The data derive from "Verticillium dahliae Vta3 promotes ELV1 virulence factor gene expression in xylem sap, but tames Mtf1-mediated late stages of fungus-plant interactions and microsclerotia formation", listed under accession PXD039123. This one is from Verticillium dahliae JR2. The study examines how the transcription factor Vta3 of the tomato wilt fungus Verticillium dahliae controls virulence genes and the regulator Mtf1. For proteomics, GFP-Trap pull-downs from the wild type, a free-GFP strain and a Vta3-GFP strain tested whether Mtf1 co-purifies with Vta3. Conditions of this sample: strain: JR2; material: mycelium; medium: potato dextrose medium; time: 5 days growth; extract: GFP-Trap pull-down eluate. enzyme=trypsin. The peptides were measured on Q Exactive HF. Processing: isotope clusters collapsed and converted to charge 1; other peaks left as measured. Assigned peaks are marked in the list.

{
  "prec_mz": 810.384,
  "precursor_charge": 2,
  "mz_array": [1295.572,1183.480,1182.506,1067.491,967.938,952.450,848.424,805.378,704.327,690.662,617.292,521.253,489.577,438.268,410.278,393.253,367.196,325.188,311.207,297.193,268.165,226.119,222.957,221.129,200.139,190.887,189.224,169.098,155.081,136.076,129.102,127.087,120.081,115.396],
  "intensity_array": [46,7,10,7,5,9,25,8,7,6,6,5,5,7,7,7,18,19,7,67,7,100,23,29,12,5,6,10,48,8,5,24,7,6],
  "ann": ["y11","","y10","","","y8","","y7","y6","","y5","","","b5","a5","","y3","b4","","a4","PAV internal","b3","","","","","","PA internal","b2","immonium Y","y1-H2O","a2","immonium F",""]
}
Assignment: GPAVLDDFTSSYGYK, 0.99
PTMs: none | Matched intensity: 73% | Bond coverage: 9 of 14 | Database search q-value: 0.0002 | Source protein: Glucose-6-phosphate 1-dehydrogenase (BJF96_g4706, A0A2J8CK83) | Species: Verticillium dahliae | Observed mass: 1618.753 Da | Order taken from the database: G1-P2, S11-Y12, G13-K15